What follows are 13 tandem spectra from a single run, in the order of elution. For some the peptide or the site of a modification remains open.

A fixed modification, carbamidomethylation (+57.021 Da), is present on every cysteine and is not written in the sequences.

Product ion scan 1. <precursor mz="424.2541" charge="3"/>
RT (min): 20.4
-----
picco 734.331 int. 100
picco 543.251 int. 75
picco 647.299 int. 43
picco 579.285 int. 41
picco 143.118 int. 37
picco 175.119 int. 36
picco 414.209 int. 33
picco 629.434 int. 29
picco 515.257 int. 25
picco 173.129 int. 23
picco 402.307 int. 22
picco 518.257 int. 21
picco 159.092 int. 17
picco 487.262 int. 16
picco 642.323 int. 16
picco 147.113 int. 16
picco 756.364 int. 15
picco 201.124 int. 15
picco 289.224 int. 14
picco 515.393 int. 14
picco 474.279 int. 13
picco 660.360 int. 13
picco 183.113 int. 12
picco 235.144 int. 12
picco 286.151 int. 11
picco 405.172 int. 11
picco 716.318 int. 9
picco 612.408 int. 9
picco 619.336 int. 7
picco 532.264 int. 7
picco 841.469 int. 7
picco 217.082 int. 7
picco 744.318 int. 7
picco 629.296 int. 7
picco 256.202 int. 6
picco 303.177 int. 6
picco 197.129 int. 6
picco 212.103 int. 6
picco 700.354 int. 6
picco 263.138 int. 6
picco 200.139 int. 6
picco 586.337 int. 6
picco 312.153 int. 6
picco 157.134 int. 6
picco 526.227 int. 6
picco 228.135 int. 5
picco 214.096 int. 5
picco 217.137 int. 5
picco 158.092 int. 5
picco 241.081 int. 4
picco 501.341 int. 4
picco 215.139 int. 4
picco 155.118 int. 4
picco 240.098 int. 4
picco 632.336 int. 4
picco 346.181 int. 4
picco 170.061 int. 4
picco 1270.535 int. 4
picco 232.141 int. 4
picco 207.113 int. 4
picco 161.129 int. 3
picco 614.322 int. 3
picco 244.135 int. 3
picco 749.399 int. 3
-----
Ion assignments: 543.251 b4 | 414.209 b3 | 629.434 y5 | 515.257 a4 | 402.307 y3 | 642.323 b5 | 147.113 y1 | 756.364 b6 | 289.224 y2 | 515.393 y4 | 286.151 b2 | 612.408 y5-NH3 | 526.227 b4-NH3 | 614.322 a5
Peptide: REQEVNILK(+14.02)K (0.60); or REQEVNILKK(+14.02) (0.30)

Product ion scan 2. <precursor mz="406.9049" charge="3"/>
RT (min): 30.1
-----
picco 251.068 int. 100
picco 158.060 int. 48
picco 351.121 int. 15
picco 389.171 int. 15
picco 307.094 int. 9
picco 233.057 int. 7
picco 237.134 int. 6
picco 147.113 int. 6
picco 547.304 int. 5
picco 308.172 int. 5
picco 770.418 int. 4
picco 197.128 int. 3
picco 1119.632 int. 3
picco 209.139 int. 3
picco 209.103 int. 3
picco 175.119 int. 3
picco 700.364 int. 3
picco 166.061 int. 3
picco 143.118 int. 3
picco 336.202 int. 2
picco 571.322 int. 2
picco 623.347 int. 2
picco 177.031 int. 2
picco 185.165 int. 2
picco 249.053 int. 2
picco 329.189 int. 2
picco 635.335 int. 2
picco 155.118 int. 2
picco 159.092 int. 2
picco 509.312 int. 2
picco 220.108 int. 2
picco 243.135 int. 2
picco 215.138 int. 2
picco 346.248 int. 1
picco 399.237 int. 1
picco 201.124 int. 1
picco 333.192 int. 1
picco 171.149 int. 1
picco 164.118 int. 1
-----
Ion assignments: 237.134 b2 | 147.113 y1 | 770.418 y6 | 1119.632 y9 | 209.139 a2 | 336.202 b3 | 623.347 y5 | 509.312 y4 | 346.248 y3
Peptide: VHVIFNYK(+14.02)GK (0.30); or VHVIFNYKGK(+14.02) (0.05)

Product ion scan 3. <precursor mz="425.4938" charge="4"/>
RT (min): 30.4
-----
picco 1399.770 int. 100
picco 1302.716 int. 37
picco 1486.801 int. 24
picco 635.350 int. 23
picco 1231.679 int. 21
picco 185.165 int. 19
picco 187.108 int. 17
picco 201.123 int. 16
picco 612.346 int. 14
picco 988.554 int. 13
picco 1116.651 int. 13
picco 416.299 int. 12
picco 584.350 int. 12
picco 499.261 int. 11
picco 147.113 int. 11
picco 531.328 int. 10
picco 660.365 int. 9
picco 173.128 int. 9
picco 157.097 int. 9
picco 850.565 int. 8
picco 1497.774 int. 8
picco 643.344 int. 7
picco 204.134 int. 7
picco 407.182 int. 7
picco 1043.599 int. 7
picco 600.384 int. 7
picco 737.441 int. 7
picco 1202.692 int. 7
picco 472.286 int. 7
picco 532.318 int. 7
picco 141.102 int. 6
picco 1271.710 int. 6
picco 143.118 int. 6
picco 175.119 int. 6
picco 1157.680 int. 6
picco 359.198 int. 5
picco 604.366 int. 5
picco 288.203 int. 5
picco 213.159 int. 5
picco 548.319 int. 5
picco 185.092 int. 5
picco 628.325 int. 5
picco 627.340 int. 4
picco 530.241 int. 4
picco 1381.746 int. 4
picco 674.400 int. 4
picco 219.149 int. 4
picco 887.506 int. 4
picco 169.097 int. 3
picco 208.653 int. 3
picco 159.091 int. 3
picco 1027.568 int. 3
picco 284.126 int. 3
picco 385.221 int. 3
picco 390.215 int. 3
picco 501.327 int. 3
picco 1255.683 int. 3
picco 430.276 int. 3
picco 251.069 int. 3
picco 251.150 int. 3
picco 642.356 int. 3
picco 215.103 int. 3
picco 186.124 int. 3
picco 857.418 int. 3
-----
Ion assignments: 1399.770 y13 | 1302.716 y12 | 1486.801 y14 | 1231.679 y11 | 185.165 a2 | 187.108 y2-NH3 | 201.123 internal-LS | 988.554 y9 | 1116.651 y10 | 147.113 y1 | 173.128 internal-LS-CO | 157.097 internal-SP-CO | 643.344 y12-NH3 2+ | 204.134 y2 | 141.102 internal-PA-CO | 213.159 b2 | 185.092 internal-SP | 1381.746 y13-H2O | 674.400 y6 | 887.506 y8 | 169.097 internal-PA | 159.091 imm. W | 284.126 internal-PAD | 390.215 y3 | 186.124 y2-H2O
Peptide: VLSPADKTNVK(+14.02)AAWGK (0.85)
PTMs: methylation on K11
Elemental formula: C77H127N21O22
Calculated monoisotopic mass: 1697.9465 Da
Mass error: -0.2 ppm
Explained intensity: 58%
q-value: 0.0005

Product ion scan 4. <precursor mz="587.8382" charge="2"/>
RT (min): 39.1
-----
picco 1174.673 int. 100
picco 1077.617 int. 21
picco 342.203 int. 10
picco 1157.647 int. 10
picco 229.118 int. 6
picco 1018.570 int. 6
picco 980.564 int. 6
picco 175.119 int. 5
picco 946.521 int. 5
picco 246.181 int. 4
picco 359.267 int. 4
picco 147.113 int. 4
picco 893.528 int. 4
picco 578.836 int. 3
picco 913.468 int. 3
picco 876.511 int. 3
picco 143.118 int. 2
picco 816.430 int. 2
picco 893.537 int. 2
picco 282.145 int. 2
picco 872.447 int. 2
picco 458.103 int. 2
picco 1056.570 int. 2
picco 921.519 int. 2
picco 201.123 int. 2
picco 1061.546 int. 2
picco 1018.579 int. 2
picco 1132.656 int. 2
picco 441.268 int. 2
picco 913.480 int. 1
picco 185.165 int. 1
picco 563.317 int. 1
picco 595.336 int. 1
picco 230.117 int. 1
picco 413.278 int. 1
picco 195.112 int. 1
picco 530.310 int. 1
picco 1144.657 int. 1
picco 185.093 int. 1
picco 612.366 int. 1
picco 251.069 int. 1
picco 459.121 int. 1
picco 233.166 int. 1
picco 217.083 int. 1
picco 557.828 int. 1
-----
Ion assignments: 1174.673 p | 1077.617 y10 | 980.564 y9 | 175.119 y1 | 893.528 y8 | 578.836 p-H2O 2+ | 876.511 y8-NH3 | 282.145 b3 | 563.317 b6 | 595.336 y5-NH3 | 195.112 b2 | 530.310 y10-H2O 2+ | 612.366 y5
Peptide: PPSPALPRPSR (0.99)
PTMs: none
Elemental formula: C52H87N17O14
Calculated monoisotopic mass: 1173.6618 Da
Mass error: +0.0 ppm
Explained intensity: 63%
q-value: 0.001

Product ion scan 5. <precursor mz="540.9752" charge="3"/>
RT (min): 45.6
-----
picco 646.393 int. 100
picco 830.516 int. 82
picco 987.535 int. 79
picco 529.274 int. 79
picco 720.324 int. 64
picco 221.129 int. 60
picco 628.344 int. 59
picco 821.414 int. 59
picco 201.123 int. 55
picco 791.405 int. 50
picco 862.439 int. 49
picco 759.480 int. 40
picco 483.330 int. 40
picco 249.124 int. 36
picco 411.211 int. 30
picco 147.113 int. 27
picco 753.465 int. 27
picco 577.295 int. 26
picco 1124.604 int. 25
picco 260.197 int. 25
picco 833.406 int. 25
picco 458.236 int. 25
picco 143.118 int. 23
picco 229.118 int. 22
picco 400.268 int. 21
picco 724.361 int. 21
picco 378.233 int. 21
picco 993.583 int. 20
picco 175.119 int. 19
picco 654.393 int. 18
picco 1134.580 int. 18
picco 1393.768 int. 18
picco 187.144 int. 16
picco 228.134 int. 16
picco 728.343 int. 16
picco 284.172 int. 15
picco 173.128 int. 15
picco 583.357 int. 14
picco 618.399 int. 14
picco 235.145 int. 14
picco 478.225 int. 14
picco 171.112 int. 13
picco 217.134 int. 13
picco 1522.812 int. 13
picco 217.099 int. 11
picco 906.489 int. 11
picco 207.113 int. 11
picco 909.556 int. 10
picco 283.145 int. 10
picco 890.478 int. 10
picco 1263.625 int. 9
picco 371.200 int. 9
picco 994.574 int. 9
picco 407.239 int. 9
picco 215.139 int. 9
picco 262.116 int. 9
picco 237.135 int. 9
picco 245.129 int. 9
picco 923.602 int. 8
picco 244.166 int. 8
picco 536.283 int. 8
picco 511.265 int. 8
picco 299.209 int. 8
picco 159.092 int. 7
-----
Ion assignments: 646.393 b5 | 830.516 b7 | 529.274 y5 | 628.344 y6 | 791.405 y7 | 862.439 y8 | 759.480 b6 | 483.330 b4 | 147.113 y1 | 458.236 y4 | 993.583 b8 | 284.172 y2 | 618.399 a5 | 371.200 y3 | 511.265 y5-H2O
Peptide: K(+14.02)VIQYLAYVASSHK (0.90)
PTMs: methylation on K1
Elemental formula: C76H121N19O20
Calculated monoisotopic mass: 1619.9035 Da
Mass error: +0.1 ppm
Explained intensity: 38%
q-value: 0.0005

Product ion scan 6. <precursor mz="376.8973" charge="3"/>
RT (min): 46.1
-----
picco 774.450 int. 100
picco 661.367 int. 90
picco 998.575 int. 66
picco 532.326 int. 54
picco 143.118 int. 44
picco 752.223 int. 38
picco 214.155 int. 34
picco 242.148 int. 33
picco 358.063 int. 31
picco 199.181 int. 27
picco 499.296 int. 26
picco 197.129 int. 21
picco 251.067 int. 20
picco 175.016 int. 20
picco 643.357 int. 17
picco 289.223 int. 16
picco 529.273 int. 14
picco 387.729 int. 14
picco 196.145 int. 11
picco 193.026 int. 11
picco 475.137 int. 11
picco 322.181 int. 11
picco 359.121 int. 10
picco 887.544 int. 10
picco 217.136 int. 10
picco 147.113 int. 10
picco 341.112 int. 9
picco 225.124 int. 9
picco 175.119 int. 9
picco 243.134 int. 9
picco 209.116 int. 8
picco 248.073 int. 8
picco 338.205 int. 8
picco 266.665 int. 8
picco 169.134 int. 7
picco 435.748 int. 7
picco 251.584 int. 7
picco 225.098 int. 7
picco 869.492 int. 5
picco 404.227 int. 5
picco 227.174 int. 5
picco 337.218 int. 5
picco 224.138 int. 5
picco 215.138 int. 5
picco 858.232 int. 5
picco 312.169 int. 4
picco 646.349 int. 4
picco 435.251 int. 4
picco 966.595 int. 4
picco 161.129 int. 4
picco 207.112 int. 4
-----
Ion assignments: 774.450 y6 | 661.367 y5 | 998.575 y8-NH3 | 532.326 y4 | 214.155 a2 | 242.148 b2 | 199.181 internal-IL-CO | 499.296 y8-H2O 2+ | 643.357 y5-H2O | 289.223 y2 | 387.729 y6 2+ | 322.181 y5-H2O 2+ | 887.544 y7 | 147.113 y1 | 225.124 b2-NH3 | 243.134 internal-LE | 338.205 b3-NH3 | 266.665 y4 2+ | 227.174 internal-IL | 337.218 b3-H2O | 224.138 b2-H2O | 215.138 internal-LE-CO
Peptide: IQILEGWK(+14.02)K (0.50); or IQILEGWKK(+14.02) (0.35)

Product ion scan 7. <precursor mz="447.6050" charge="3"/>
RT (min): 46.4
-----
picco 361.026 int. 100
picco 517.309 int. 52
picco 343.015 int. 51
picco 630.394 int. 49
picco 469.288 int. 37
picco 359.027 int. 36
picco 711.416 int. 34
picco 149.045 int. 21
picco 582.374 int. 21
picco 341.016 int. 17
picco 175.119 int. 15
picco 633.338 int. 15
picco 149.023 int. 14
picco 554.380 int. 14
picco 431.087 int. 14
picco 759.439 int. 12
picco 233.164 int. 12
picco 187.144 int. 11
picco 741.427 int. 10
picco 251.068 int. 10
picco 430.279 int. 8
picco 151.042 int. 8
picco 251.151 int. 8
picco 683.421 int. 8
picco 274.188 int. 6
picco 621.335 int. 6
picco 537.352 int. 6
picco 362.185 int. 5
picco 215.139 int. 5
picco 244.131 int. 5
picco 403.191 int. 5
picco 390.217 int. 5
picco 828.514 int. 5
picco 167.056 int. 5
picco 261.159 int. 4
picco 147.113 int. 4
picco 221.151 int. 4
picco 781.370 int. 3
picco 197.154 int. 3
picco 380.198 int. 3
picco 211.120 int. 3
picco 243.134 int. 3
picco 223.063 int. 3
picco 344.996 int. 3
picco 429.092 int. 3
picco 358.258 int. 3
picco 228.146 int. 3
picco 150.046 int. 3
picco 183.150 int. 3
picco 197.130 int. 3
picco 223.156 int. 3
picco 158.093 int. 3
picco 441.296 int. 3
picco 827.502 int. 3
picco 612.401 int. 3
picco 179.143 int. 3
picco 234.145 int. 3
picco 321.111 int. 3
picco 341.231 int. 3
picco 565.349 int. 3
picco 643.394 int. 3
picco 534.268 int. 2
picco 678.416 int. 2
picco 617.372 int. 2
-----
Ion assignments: 517.309 y4 | 630.394 y5 | 469.288 b4 | 711.416 b6 | 582.374 b5 | 175.119 y1 | 554.380 a5 | 759.439 y6 | 741.427 y6-H2O | 430.279 y3 | 683.421 a6 | 274.188 y2 | 211.120 b2-NH3 | 228.146 b2 | 158.093 y1-NH3 | 441.296 a4 | 341.231 b3 | 565.349 b5-NH3
Peptide: ARLQLELSK(+27.99)VR (0.90)
PTMs: formylation on K9
Elemental formula: C58H105N19O17
Calculated monoisotopic mass: 1339.7936 Da
Mass error: -0.3 ppm
Explained intensity: 39%
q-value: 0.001

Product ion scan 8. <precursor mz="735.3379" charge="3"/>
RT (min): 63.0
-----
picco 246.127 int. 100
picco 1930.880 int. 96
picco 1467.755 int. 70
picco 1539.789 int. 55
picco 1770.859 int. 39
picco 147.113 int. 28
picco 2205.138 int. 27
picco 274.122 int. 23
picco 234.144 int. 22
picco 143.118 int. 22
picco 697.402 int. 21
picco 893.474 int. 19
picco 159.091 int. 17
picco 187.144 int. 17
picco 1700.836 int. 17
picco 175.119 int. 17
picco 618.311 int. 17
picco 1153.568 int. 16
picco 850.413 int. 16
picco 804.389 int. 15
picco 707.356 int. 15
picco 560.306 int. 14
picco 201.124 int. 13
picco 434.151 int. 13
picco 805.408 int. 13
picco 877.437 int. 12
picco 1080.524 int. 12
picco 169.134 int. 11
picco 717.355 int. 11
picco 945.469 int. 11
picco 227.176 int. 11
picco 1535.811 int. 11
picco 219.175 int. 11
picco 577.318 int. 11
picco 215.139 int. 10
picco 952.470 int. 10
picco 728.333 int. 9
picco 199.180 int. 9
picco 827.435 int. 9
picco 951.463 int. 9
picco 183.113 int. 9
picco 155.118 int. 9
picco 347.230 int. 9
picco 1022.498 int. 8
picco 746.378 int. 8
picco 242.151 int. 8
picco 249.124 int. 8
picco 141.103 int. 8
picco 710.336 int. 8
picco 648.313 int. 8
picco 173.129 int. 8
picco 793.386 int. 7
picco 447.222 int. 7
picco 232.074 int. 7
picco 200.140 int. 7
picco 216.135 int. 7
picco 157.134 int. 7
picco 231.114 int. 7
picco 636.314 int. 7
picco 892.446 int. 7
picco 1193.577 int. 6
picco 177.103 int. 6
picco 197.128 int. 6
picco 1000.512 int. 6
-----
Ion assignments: 246.127 a2 | 1930.880 y16 | 1539.789 y13 | 1770.859 y15 | 147.113 y1 | 274.122 b2 | 234.144 y2 | 1153.568 y10 | 850.413 y14 2+ | 201.124 internal-IS | 434.151 b3 | 877.437 y8 | 183.113 internal-IS-H2O | 347.230 y3 | 1022.498 y17 2+ | 242.151 internal-GIA | 173.129 internal-IS-CO | 447.222 internal-FEGI | 232.074 internal-CA | 216.135 y2-H2O | 636.314 y5
Peptide: CLCACPFK(+14.02)FEGIACEISK (0.90)
PTMs: methylation on K8
Elemental formula: C95H150N24O28S4
Calculated monoisotopic mass: 2202.9934 Da
Mass error: -0.7 ppm
Explained intensity: 48%

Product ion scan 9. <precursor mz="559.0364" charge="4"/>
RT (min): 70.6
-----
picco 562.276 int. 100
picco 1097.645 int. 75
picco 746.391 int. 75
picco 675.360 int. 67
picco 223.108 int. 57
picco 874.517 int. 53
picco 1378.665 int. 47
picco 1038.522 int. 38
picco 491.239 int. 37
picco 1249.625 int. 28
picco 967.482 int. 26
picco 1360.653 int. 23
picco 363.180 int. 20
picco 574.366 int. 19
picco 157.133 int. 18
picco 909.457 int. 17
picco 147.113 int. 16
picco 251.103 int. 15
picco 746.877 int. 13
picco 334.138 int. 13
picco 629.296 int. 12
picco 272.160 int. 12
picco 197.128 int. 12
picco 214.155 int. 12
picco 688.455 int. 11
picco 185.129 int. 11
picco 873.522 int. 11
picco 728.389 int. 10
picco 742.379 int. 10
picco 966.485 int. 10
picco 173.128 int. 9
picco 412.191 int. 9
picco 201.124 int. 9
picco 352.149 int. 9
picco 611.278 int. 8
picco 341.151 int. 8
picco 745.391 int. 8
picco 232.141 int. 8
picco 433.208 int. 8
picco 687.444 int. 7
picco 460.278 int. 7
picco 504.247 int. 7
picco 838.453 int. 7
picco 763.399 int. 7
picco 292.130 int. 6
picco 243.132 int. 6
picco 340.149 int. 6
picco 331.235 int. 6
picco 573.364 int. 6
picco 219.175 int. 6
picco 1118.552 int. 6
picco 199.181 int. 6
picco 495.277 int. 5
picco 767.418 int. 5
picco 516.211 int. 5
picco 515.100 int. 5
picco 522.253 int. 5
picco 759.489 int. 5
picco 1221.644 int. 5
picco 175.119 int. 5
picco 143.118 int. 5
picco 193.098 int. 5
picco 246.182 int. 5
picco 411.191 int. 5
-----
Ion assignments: 874.517 y7 | 1378.665 y11 | 1249.625 y10 | 1360.653 y11-H2O | 147.113 y1 | 629.296 b6 | 742.379 b7 | 966.485 b9-H2O | 611.278 b6-H2O | 495.277 y8 2+ | 516.211 b5 | 246.182 y2
Peptide: MGPTELLIEMEDWK(+14.02)GDKVK (0.40); or MGPTELLIEMEDWKGDK(+14.02)VK (0.40)

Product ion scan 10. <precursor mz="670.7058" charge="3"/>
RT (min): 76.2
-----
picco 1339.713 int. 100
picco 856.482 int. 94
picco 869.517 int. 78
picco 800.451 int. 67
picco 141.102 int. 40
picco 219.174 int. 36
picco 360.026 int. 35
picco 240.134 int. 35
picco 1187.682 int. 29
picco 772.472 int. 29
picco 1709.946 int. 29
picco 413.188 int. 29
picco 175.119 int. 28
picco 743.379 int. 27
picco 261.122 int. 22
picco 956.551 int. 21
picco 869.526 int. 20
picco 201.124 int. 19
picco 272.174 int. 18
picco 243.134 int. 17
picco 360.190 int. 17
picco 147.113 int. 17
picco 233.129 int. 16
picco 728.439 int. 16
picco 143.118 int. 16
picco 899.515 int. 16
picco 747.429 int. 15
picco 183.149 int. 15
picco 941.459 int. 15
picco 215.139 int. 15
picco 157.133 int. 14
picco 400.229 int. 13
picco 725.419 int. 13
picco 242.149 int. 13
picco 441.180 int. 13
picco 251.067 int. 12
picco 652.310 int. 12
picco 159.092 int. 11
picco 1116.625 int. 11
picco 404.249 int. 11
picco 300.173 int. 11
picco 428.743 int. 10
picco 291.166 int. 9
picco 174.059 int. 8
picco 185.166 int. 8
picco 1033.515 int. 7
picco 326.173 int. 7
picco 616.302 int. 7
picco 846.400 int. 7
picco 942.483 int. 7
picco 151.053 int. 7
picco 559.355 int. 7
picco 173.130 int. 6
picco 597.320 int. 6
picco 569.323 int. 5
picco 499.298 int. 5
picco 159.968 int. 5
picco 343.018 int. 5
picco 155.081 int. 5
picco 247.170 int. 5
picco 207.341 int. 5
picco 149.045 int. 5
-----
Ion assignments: 1187.682 y10 | 1709.946 y14 | 175.119 y1 | 272.174 a2 | 728.439 y6 | 400.229 y3 | 725.419 y12 2+ | 159.092 imm. W | 300.173 b2 | 499.298 y4
Peptide: IWPYVYAFLQTKVPQR with an M+1 precursor (0.85)
PTMs: none
Elemental formula: C99H145N23O22
Calculated monoisotopic mass: 2008.0935 Da
Explained intensity: 15%
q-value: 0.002

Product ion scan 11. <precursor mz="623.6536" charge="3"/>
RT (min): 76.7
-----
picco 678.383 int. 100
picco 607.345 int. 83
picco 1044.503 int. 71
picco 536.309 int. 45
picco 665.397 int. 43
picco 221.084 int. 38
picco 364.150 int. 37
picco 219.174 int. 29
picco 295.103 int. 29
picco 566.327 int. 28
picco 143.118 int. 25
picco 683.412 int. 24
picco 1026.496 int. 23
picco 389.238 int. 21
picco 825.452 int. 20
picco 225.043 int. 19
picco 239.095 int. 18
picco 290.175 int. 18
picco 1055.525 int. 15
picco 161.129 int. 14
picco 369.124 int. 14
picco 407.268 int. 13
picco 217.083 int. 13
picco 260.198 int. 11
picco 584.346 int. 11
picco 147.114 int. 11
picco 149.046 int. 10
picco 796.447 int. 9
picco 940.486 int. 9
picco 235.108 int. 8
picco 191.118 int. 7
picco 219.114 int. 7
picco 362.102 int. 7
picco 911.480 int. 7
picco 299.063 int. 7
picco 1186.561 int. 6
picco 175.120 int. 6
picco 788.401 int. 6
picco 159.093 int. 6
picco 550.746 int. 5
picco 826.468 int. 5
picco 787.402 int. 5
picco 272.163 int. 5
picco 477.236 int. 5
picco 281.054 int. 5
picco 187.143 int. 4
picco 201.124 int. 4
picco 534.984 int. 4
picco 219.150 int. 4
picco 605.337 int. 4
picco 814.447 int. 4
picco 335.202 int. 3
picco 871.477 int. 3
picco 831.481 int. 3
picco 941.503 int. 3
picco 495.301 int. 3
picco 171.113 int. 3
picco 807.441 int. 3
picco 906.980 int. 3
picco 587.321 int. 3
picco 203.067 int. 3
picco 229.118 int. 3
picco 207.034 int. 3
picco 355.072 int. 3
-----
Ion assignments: 678.383 y6 | 607.345 y5 | 1044.503 b9 | 536.309 y4 | 665.397 b6-H2O | 566.327 b5-H2O | 143.118 y1-H2O | 683.412 b6 | 1026.496 b9-H2O | 389.238 y3 | 825.452 y7 | 290.175 y2 | 1055.525 y9 | 161.129 y1 | 584.346 b5 | 796.447 b7-H2O | 940.486 y8 | 191.118 internal-FA-CO | 219.114 internal-FA | 362.102 internal-MDD | 911.480 b8-H2O | 1186.561 y10 | 272.163 y2-H2O | 201.124 internal-VE-CO | 814.447 b7 | 495.301 b4-H2O | 171.113 internal-AV | 807.441 y7-H2O | 229.118 internal-VE
Peptide: EQLK(+14.02)AVMDDFAAFVEK(+14.02) (0.75); or E(+14.02)QLKAVMDDFAAFVEK(+14.02) (0.10)

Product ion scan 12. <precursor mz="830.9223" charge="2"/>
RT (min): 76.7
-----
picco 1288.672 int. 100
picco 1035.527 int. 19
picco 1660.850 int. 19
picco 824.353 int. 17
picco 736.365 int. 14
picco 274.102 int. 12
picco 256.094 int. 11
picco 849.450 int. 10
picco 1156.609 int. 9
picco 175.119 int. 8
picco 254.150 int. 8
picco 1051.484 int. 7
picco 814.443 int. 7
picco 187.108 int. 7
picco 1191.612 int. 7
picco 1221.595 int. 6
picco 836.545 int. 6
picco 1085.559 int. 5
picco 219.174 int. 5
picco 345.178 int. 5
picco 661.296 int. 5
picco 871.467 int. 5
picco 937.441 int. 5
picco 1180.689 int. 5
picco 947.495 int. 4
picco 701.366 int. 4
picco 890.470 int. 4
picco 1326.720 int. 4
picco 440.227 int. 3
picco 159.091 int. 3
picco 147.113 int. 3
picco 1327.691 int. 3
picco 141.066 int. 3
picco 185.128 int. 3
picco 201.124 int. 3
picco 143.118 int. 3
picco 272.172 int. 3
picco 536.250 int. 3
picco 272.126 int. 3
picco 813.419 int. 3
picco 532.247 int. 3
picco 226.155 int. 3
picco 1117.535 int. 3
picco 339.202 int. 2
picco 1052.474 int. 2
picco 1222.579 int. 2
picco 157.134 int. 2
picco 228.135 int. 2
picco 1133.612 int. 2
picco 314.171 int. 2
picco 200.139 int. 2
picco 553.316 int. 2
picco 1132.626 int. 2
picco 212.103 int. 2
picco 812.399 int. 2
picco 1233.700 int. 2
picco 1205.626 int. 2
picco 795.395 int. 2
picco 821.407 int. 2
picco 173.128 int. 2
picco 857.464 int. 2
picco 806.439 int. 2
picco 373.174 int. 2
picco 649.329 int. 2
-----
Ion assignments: 1288.672 y10 | 1035.527 y8 | 736.365 y6 | 274.102 b3 | 256.094 b3-H2O | 849.450 y7 | 175.119 y1 | 254.150 internal-PK(+27.99) | 1191.612 y9 | 345.178 a4 | 440.227 internal-PK(+27.99)W | 159.091 imm. W | 141.066 b2-H2O | 201.124 internal-IS | 536.250 y4 | 226.155 internal-PK(+27.99)-CO | 553.316 internal-PK(+27.99)WI | 812.399 b7 | 173.128 internal-IS-CO | 373.174 b4 | 649.329 y5
Peptide: GTDVPK(+27.99)WISIMTER (0.90)
PTMs: formylation on K6
Elemental formula: C73H117N19O23S
Calculated monoisotopic mass: 1659.8290 Da
Mass error: +0.6 ppm
Explained intensity: 55%
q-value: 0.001

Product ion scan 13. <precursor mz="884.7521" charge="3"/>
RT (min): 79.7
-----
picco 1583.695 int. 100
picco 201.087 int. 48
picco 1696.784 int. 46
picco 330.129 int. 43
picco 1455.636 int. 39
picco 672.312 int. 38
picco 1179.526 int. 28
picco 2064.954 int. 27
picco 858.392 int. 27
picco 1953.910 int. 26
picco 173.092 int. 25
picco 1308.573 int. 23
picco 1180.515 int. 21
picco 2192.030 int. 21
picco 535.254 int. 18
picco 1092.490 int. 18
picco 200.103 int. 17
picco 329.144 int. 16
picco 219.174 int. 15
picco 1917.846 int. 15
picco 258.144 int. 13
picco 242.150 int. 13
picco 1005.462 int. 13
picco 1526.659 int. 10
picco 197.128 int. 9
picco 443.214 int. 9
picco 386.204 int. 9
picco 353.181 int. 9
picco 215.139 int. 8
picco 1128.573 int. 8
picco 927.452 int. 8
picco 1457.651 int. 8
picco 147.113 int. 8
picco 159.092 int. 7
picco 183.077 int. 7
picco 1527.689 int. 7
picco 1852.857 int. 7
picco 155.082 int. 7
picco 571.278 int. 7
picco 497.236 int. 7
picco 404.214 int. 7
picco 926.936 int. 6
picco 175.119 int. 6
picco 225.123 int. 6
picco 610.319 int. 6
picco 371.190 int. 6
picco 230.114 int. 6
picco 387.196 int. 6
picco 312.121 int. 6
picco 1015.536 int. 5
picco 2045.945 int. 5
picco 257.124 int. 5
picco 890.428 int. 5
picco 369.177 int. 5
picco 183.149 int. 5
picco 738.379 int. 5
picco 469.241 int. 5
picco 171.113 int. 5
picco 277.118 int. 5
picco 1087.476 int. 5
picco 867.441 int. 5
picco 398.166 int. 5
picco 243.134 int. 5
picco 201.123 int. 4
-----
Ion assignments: 1583.695 y13 | 201.087 b2 | 1696.784 y14 | 330.129 b3 | 1455.636 y11 | 672.312 y5 | 1179.526 y9 | 2064.954 y18-NH3 | 858.392 y6 | 1953.910 y17 | 173.092 a2 | 1308.573 y10 | 2192.030 y19-H2O | 535.254 y4 | 1092.490 y8 | 258.144 y2-H2O | 242.150 internal-LQ | 1005.462 y7 | 1526.659 y12 | 443.214 b4 | 386.204 y3-H2O | 353.181 internal-ELQ-H2O | 215.139 internal-EL-CO | 147.113 y1 | 159.092 imm. W | 183.077 b2-H2O | 1852.857 y16 | 571.278 b5 | 404.214 y3 | 926.936 y16 2+ | 225.123 internal-EL-H2O | 371.190 internal-ELQ | 230.114 internal-QT | 312.121 b3-H2O | 257.124 internal-QQ | 171.113 internal-LG | 277.118 internal-FE | 243.134 internal-EL
Peptide: AQ(+0.98)ELQQTGVLGAFESSFWHMQEK (0.90)
PTMs: deamidation on Q2
Elemental formula: C118H174N30O38S
Calculated monoisotopic mass: 2651.2326 Da
Mass error: +0.7 ppm
Explained intensity: 77%
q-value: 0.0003

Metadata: The sample was prepared from Homo sapiens. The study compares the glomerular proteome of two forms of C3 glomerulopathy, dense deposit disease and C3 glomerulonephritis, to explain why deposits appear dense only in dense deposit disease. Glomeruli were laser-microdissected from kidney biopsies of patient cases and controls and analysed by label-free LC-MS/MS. Recorded for this sample: material: laser-microdissected glomeruli (FFPE kidney biopsy); clinical group: C3 glomerulonephritis. Protein digestion was performed with trypsin.